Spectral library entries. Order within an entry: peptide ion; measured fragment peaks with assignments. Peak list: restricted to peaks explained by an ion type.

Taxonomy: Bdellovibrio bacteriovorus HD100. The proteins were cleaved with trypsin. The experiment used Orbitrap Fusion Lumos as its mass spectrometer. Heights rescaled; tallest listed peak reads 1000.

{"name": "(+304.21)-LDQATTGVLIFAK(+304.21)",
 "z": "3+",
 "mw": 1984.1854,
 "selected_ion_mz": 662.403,
 "data": [[120.080, 244, "imm(F)"], [305.215, 253, "tag ion"], [418.299, 142, "b1+"], [451.319, 1000, "y1+"], [522.356, 539, "y2+"], [533.325, 195, "b2+"], [669.426, 911, "y3+"], [732.419, 253, "b4+"], [782.509, 324, "y4+"], [833.476, 109, "b5+"], [991.538, 688, "b7+"], [1090.607, 317, "b8+"], [1203.689, 105, "b9+"]]}
Match confidence: 99%

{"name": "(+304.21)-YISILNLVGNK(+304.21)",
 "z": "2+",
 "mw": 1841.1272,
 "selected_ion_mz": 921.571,
 "data": [[305.214, 393, "tag ion"], [440.283, 217, "a1+"], [451.319, 703, "y1+"], [468.277, 827, "b1+"], [553.367, 117, "a2+"], [565.362, 247, "y2+"], [581.362, 605, "b2+"], [622.384, 1000, "y3+"], [650.383, 93, "b3-H2O+"], [668.392, 550, "b3+"], [721.452, 537, "y4+"], [753.481, 161, "a4+"], [763.466, 190, "b4-H2O+"], [781.477, 416, "b4+"], [834.543, 197, "y5+"], [894.558, 367, "b5+"], [913.063, 72, "p-NH3++"], [948.574, 338, "y6+"], [1008.604, 440, "b6+"], [1061.655, 157, "y7+"], [1121.686, 301, "b7+"], [1122.690, 359, "b7+ isotope"], [1220.752, 94, "b8+"], [1261.771, 101, "y9+"], [1262.783, 149, "y9+ isotope"]]}
Match confidence: 99%

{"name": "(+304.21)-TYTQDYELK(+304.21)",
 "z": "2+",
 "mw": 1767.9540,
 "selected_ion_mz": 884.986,
 "data": [[305.215, 271, "tag ion"], [378.268, 98, "a1+"], [406.262, 608, "b1+"], [451.320, 958, "y1+"], [541.330, 153, "a2+"], [551.318, 88, "b2-H2O+"], [564.404, 637, "y2+"], [569.326, 317, "b2+"], [670.375, 291, "b3+"], [693.446, 301, "y3+"], [780.418, 64, "b4-H2O+"], [798.430, 243, "b4+"], [856.509, 825, "y4+"], [875.985, 238, "p-H2O++"], [876.475, 127, "p-NH3++"], [895.447, 92, "b5-H2O+"], [913.459, 1000, "b5+"], [971.540, 299, "y5+"], [1048.524, 96, "a6+"], [1076.522, 323, "b6+"], [1099.600, 201, "y6+"], [1177.567, 116, "a7+"], [1187.550, 59, "b7-H2O+"], [1200.641, 282, "y7+"], [1205.564, 892, "b7+"], [1318.645, 354, "b8+"], [1363.711, 233, "y8+"]]}
Match confidence: 99%

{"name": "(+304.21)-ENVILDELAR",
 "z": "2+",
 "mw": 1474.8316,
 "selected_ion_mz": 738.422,
 "data": [[229.130, 70, "y2-NH3+"], [246.156, 27, "y2+"], [305.214, 81, "tag ion"], [342.209, 33, "y3-NH3+"], [358.160, 67, "LDE internal"], [359.239, 237, "y3+"], [406.261, 66, "a1+"], [434.257, 176, "b1+"], [470.271, 47, "y4-H2O+"], [471.246, 55, "ILDE internal"], [488.282, 1000, "y4+"], [548.297, 152, "b2+"], [586.284, 42, "y5-NH3+"], [603.308, 102, "y5+"], [619.374, 88, "a3+"], [647.368, 438, "b3+"], [716.395, 112, "y6+"], [729.420, 67, "p-H2O++"], [729.911, 64, "p-NH3++"], [760.452, 344, "b4+"], [829.477, 137, "y7+"], [873.536, 122, "b5+"], [928.546, 96, "y8+"], [988.563, 351, "b6+"], [1025.558, 89, "y9-NH3+"], [1042.587, 316, "y9+"], [1089.614, 27, "a7+"], [1117.605, 199, "b7+"], [1230.684, 58, "b8+"]]}
Match confidence: 99%